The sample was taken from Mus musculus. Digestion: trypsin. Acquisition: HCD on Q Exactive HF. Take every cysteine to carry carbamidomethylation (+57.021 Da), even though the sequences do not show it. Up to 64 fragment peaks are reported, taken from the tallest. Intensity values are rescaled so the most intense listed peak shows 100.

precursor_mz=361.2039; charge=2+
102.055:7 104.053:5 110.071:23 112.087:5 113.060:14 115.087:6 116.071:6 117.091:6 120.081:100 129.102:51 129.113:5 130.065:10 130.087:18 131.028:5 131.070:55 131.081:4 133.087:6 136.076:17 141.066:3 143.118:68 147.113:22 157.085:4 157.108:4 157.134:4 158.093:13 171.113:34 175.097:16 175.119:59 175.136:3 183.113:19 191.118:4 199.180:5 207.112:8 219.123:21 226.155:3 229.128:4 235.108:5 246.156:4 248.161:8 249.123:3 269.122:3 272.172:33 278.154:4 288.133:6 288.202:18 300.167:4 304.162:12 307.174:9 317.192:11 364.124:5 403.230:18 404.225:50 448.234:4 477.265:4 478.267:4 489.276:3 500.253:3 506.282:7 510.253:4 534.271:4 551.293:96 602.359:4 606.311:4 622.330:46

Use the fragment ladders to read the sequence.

Precursor: m/z 361.2039; charge: 2+; neutral mass: 720.393 Da.

y series from the C-terminal end, starting value H2O + H+ (19.018):
y1 175.119: +156.101 = R
y2 246.156: +71.037 = A
y3 317.192: +71.036 = A
y4 404.225: +87.033 = S
y5 551.293: +147.068 = F
y6 622.330: +71.037 = A
From the final y ion to the full peptide (MH+): 99.07 = V

Spectrum assigned to VAFSAAR (calc. 720.392 Da).

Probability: 99%
Fragment annotation: 112.087 (Imm-R-NH3); 120.081 (Imm-F); 129.113 (Imm-R); 143.118 (a2); 157.108 (y1-H2O); 158.093 (y1-NH3); 171.113 (b2); 175.119 (y1); 207.112 (int FS-CO); 229.128 (y2-NH3); 235.108 (int FS); 246.156 (y2); 300.167 (b3-H2O); 317.192 (y3); 404.225 (y4); 534.271 (y5-NH3); 551.293 (y5); 622.330 (y6)